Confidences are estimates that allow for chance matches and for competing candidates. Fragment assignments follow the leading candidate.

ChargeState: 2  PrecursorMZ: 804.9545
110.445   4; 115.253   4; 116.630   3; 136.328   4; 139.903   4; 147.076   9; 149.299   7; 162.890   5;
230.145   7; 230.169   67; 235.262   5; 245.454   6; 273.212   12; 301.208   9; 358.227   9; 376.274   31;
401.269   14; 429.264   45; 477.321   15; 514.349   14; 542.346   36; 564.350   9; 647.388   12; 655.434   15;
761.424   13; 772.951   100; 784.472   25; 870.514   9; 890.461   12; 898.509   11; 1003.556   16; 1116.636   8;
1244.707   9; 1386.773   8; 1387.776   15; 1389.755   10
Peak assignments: y1 +K[TMT6plex] 376.274 | y2 +T 477.321 | y3 +S 564.350 | b1 +[TMT6plex]-A 301.208 | b2 +G 358.227 | b3 +A 429.264 | b4 +I 542.346 | b5 +I 655.434 | b6 +E 784.472 | b7 +N 898.509 | y4-CH4SO 647.388 | y7-CH4SO 1003.556 | y8-CH4SO 1116.636 | y10-CH4SO 1244.707 | a1 273.212 | a3 401.269 | a4 514.349 | a7 870.514 | parent-CH4SO 2+ 772.951 | whole tag 230.169
Candidate: [TMT6plex]-AGAIIENM[Oxidation]STK[TMT6plex] - high
Precursor error: -0.9 ppm; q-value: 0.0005; Observed mass: 1607.894 Da

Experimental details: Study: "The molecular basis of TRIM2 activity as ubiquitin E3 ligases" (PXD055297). Organisms in this study: Homo sapiens and Mus musculus. Sample details: method: TMT isobaric labelling, high pH reversed-phase fractionation, nanoLC-MS/MS DDA; fraction: fraction 3. Cleavage enzyme: trypsin. The technique used to fragment the peptides was HCD.